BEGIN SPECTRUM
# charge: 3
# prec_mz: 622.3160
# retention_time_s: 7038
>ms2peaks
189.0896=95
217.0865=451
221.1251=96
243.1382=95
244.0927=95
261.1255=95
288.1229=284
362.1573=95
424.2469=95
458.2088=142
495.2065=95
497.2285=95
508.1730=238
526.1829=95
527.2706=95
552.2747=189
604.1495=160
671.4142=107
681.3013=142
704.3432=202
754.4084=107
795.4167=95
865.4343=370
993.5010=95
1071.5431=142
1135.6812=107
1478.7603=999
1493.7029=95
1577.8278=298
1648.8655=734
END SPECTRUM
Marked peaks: 552.2747 y4, 865.4343 y7 +AIE, 1478.7603 y13, 1577.8278 y14 +V, 1648.8655 y15 +A, 217.0865 b2 +SE, 288.1229 b3 +A, 1071.5431 b11, 497.2285 b6-H2O, 527.2706 b11-H2O++, 189.0896 a2, 244.0927 internal AGD
Candidates:
1. SEAVAGDLEKAIETFER: highly likely, 90%
Modifications: none; Measured neutral mass: 1863.926 Da

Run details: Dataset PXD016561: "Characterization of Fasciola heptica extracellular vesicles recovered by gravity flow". Origin (species): Fasciola hepatica. The study characterises the protein cargo of extracellular vesicles released in vitro by adult Fasciola hepatica and isolated by a gravity flow dialysis method, comparing it with vesicles from differential centrifugation, and tests their immunomodulatory effects on murine dendritic cells. The deposited data are a shotgun proteomics identification of the gravity-flow vesicles. Conditions of this sample: material: extracellular vesicles from excretory-secretory products; time: adult stage, 5 h culture; extract: gravity flow dialysis isolation. Digestion: trypsin.